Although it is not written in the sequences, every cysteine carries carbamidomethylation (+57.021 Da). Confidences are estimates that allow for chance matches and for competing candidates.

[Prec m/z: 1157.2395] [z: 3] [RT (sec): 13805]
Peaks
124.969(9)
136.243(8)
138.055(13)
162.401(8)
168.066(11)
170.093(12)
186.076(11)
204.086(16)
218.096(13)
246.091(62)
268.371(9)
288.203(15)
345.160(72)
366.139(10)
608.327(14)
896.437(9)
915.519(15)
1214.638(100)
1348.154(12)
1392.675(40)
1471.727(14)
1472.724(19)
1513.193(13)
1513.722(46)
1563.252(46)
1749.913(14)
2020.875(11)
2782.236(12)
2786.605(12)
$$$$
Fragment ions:
a2+ 218.096
b2+ 246.091
y2+ 288.203
b3+ 345.160
y8+ 915.519
y11+ 1214.638
y23-H2O++ 1348.154
y24++ 1392.675
y13+ 1472.724
y26++ 1513.722
y27++ 1563.252
Top hit: NMVVNQAQSCPEHIIYIQ(+0.98)EPSDVVNSLDLR (toss-up, 50%); else NMVVNQAQ(+0.98)SCPEHIIYIQEPSDVVNSLDLR (long shot, 35%)
Precursor neutral mass: 3468.697 Da

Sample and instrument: The sample was taken from Homo sapiens. Experimental condition: fraction: 08. Proteolytic enzyme: trypsin. Method used for fragmentation: HCD.